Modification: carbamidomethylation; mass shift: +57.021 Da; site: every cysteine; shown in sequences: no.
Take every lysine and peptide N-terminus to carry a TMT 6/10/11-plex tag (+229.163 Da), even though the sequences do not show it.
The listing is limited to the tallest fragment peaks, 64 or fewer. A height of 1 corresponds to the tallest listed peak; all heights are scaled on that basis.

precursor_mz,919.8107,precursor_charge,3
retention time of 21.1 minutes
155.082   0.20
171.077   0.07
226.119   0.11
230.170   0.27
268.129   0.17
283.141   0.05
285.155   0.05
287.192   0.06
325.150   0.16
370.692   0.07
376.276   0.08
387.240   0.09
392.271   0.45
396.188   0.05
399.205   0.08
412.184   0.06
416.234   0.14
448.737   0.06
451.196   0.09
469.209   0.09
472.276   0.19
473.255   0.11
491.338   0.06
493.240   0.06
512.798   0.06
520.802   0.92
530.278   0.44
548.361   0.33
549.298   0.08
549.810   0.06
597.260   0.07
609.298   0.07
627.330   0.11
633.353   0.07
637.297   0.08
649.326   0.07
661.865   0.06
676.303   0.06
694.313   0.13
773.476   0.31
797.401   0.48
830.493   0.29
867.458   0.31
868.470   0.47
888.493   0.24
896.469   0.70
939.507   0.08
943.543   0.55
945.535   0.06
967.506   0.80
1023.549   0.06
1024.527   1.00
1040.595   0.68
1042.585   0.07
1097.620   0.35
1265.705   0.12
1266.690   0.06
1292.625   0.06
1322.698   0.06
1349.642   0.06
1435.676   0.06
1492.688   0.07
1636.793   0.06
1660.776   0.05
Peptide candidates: not identified
Neutral mass: 2756.410 Da

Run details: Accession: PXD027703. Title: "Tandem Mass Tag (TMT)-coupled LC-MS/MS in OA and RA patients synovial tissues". Material from Homo sapiens was analysed. Sample details: run type: fraction series; material: synovial tissue; mixed groups: rheumatoid arthritis pools and osteoarthritis pools; extract: high pH reversed-phase peptide fraction. Peptides were produced with trypsin as the protease. The spectra come from Q Exactive, and fragmentation was by HCD.